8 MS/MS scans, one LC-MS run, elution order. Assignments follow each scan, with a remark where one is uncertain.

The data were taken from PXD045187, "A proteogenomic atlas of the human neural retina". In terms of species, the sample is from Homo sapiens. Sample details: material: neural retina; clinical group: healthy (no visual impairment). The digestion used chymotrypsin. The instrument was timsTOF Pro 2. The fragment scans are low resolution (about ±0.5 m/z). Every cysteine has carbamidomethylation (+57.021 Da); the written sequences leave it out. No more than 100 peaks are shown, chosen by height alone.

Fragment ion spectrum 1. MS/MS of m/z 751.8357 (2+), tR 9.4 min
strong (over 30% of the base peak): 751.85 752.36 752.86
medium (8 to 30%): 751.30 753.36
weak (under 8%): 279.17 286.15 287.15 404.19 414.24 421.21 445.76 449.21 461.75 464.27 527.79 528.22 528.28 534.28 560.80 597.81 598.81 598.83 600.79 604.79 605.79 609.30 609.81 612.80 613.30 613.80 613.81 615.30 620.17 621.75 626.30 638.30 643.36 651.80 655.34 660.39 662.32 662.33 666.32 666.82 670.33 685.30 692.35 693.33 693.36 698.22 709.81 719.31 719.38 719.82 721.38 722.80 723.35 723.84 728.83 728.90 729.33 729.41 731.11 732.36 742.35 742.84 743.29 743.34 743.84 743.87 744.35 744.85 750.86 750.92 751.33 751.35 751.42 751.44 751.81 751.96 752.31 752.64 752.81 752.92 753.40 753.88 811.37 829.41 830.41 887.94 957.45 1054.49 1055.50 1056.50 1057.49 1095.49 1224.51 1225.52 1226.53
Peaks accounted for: 1054.49 (y8), 1055.50 (y8 M+1), 612.80 (b10 2+), 449.21 (b4), 286.15 (b3), 829.41 (y6), 692.35 (y5), 957.45 (y7), 742.84 (p-H2O 2+), 1095.49 (b9), 830.41 (y6 M+1), 279.17 (y2), 1224.51 (b10), 693.33 (y5 M+1), 528.28 (b5-H2O), 811.37 (b7)
Leading candidate: GNNYPQHRQEPY
P(correct): 90%

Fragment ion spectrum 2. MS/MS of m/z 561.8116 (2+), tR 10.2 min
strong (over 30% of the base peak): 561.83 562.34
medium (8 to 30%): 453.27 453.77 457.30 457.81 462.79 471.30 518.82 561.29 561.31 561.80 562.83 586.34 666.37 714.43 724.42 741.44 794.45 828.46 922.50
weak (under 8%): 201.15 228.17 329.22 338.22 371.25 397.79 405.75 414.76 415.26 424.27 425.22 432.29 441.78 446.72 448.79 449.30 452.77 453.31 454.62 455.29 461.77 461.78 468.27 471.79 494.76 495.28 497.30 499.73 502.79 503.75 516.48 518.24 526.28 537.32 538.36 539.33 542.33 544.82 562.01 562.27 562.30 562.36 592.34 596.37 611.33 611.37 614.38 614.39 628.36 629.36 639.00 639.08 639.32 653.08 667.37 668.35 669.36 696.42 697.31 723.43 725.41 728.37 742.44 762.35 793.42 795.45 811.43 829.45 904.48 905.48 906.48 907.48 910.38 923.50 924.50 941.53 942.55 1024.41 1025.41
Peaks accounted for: 457.30 (b4), 794.45 (y6), 922.50 (y7), 714.43 (b6), 828.46 (b7), 586.34 (b5), 666.37 (y5), 471.30 (b8 2+), 905.48 (y7-NH3), 941.53 (b8), 537.32 (y4), 696.42 (b6-H2O), 795.45 (y6 M+1), 811.43 (b7-NH3), 829.45 (b7 M+1), 329.22 (b3), 904.48 (y7-H2O), 667.37 (y5 M+1), 538.36 (y4 M+1), 906.48 (y7-NH3 M+1), 201.15 (b2)
Leading candidate: SIQKEKNIY
P(correct): 99%

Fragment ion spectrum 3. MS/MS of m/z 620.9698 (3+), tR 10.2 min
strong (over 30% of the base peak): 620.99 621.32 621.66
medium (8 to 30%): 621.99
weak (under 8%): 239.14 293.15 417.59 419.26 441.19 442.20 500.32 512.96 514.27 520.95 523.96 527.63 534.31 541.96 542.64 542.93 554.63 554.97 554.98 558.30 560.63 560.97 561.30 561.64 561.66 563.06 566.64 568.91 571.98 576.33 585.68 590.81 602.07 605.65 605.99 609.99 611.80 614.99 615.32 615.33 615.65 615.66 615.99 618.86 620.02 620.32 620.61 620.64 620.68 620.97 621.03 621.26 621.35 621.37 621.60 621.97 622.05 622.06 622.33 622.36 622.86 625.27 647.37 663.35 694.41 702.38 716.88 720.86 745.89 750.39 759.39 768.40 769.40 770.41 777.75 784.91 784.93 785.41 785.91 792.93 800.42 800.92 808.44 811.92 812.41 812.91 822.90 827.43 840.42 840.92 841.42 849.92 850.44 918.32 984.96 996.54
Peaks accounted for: 784.91 (y14 2+), 614.99 (p-H2O 3+), 811.92 (b14 2+), 720.86 (y13 2+), 625.27 (y6), 618.86 (b10 2+), 768.40 (b13 2+), 663.35 (b5), 441.19 (y4), 239.14 (y2), 534.31 (b4), 293.15 (b2)
Leading candidate: YEKIERTTKSPSDSGY
P(correct): 98%

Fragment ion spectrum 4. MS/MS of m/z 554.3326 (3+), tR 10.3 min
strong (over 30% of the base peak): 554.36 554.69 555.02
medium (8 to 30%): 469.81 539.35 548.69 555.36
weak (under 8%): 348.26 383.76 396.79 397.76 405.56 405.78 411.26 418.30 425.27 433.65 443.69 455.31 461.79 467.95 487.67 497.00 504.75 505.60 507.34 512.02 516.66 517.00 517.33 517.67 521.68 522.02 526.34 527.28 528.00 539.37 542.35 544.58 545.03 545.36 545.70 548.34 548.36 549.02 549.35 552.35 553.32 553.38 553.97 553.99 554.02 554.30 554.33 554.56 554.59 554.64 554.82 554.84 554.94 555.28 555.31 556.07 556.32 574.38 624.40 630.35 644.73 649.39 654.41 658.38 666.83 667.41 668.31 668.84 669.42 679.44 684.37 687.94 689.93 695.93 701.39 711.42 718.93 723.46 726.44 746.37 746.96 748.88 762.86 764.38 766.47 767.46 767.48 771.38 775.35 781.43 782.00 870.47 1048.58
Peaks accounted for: nothing assigned
Leading candidate: unidentified

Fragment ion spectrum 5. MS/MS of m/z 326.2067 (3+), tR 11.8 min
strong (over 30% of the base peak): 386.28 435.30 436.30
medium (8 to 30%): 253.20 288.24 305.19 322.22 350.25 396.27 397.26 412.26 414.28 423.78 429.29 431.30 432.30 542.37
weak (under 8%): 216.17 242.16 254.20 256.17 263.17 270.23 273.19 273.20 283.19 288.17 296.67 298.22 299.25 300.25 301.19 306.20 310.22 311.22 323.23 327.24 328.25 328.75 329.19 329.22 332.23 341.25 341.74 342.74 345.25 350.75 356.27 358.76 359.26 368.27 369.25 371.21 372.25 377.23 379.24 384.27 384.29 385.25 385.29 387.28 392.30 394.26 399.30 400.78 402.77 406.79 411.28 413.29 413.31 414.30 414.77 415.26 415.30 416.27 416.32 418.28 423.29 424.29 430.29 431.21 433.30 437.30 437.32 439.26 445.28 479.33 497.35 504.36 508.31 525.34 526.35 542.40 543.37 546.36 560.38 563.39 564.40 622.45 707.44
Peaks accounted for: 435.30 (y3), 436.30 (y3 M+1), 414.28 (b4), 542.37 (b5), 322.22 (y2), 253.20 (b2-NH3), 305.19 (y2-NH3), 396.27 (b4-H2O), 270.23 (b2), 563.39 (y4), 707.44 (y6)
Leading candidate: IRGSKIRF
P(correct): 95%

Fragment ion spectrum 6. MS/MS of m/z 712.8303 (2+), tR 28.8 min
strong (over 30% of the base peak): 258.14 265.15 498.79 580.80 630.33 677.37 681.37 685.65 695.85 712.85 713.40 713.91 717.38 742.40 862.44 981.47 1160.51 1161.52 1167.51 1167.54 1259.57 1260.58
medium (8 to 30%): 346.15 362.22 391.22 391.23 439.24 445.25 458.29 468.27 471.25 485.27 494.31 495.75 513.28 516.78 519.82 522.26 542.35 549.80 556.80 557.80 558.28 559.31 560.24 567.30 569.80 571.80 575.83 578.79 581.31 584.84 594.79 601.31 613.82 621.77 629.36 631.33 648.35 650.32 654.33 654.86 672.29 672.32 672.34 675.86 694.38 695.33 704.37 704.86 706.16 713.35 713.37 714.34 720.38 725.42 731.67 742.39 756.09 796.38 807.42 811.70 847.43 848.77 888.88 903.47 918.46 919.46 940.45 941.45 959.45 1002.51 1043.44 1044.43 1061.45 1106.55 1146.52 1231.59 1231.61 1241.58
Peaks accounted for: nothing assigned
Leading candidate: unknown

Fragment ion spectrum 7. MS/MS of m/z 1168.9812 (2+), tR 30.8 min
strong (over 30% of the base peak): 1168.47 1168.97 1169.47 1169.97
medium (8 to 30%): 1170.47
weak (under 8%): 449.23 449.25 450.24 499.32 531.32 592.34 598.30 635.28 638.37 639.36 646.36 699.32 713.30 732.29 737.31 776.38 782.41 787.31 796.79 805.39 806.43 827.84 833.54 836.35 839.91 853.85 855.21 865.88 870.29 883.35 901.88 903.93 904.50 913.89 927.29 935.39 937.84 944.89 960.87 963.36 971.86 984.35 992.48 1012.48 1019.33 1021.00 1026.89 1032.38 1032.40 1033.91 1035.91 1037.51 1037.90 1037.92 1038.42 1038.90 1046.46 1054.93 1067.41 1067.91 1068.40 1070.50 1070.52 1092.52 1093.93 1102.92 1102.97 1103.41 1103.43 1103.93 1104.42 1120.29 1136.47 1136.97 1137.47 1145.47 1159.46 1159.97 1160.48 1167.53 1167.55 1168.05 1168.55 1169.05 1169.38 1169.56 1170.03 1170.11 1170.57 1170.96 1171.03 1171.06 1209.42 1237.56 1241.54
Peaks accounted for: nothing assigned
Leading candidate: none found

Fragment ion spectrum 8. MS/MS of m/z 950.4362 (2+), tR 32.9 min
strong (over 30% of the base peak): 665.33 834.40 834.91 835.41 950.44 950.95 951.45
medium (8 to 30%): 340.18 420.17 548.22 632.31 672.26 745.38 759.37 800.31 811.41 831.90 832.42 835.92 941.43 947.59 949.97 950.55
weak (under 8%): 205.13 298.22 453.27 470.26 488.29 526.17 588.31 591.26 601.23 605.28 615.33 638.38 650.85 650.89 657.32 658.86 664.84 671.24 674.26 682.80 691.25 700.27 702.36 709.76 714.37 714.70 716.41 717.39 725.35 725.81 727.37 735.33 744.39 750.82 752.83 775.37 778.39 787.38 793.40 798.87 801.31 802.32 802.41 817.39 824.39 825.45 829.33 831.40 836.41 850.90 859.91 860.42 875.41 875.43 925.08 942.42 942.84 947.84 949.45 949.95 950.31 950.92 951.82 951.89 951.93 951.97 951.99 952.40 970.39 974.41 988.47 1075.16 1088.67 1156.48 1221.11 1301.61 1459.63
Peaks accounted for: 941.43 (p-H2O 2+), 745.38 (b8), 800.31 (y8), 632.31 (b7), 672.26 (y6), 727.37 (b8-H2O), 601.23 (y5), 717.39 (a8), 801.31 (y8 M+1), 488.29 (b5), 298.22 (b3-H2O), 1459.63 (b16), 470.26 (b5-H2O), 725.35 (y7-H2O)
Leading candidate: TDVATGSLGQGLGAACGMAY
P(correct): 90%